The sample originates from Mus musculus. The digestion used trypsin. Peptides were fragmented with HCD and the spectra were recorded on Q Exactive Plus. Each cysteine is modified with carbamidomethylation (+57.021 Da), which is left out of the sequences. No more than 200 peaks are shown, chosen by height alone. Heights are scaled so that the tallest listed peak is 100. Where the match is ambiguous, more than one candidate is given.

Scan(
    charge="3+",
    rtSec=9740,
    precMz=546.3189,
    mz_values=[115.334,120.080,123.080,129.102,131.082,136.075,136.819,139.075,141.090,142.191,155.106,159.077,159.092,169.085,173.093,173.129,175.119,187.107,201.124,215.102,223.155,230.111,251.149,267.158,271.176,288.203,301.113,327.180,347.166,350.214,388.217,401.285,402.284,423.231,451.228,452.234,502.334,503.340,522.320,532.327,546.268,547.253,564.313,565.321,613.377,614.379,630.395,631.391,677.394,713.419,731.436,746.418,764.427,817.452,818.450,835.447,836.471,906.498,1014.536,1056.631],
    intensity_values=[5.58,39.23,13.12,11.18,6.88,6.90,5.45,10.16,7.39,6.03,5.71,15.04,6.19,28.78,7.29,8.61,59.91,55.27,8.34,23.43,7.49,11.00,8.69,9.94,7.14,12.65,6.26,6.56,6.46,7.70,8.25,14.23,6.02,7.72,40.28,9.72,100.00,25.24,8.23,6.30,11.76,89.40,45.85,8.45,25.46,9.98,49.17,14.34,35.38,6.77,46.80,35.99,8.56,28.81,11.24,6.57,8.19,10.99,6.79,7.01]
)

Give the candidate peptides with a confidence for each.
DVVHILSAATQTLLR
Assignment confidence: firm, 99%

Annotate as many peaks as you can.
175.119 y1, 288.203 y2, 401.285 y3, 502.334 y4, 630.395 y5, 731.436 y6, 215.102 b2, 451.228 b4, 564.313 b5, 677.394 b6, 764.427 b7, 906.498 b9, 271.176 y2-NH3, 713.419 y6-H2O, 746.418 b7-H2O, 817.452 b8-H2O, 187.107 a2, 423.231 a4, 131.082 int SA-CO, 159.077 int SA, 173.093 int AT, 173.129 int LS-CO, 201.124 int LS, 223.155 int HI-CO, 230.111 int TQ, 251.149 int HI, 452.234 b4 iso1, 503.340 y4 iso1, 565.321 b5 iso1, 818.450 b8-H2O iso1